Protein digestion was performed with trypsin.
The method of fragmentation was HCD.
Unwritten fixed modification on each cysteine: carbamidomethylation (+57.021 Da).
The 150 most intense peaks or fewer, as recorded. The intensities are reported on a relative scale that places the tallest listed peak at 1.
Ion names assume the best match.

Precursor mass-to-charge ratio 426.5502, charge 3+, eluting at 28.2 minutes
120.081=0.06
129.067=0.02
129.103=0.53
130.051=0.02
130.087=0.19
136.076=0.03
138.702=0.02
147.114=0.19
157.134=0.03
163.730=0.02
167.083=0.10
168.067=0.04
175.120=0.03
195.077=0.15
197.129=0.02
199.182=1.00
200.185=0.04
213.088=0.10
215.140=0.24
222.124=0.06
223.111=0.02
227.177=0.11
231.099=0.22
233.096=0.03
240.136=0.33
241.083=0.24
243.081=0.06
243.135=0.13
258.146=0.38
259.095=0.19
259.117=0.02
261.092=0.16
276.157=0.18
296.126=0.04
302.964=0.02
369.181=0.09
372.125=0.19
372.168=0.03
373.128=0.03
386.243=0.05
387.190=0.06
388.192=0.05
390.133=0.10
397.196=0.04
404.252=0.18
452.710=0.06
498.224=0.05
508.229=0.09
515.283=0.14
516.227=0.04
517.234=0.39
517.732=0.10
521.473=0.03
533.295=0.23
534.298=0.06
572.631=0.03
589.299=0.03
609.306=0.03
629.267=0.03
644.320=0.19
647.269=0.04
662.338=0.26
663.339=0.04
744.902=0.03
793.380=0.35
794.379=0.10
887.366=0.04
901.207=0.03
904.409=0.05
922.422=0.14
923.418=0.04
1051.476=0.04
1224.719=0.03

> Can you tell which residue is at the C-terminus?
Residue: lysine (K).

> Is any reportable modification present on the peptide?
Reportable modification: yes; deamidation on Q9.

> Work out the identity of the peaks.
129.103 (y1-H2O+), 130.087 (y1-NH3+), 147.114 (y1+), 199.182 (a2+), 200.185 (a2+ isotope), 215.140 (internal IE-CO), 227.177 (b2+), 231.099 (internal EE-CO), 233.096 (internal EM-CO), 241.083 (internal EE-H2O), 243.081 (internal EM-H2O), 243.135 (internal IE), 258.146 (y4-H2O++), 259.095 (internal EE), 261.092 (internal EM), 276.157 (y2+), 369.181 (internal EEK-H2O), 372.125 (internal EEM-H2O), 373.128 (internal EEM-H2O isotope), 386.243 (y3-H2O+), 387.190 (internal EEK), 390.133 (internal EEM), 397.196 (y6++), 404.252 (y3+), 452.710 (y7-H2O++), 515.283 (y4-H2O+), 517.234 (y8-H2O++), 517.732 (y8-H2O++ isotope), 533.295 (y4+), 534.298 (y4+ isotope), 662.338 (y5+), 663.339 (y5+ isotope), 793.380 (y6+), 794.379 (y6+ isotope), 904.409 (y7-H2O+), 922.422 (y7+), 923.418 (y7+ isotope), 1051.476 (y8+)

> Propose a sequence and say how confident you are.
LIEEMEEKQ[+0.9840]K
Confidence in the match: 99%
Competing matches: none close

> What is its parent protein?
Kinesin-like protein KIF16B (KIF16B, Q96L93), residues 615 to 624.

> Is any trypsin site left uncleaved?
1 skipped, after K8.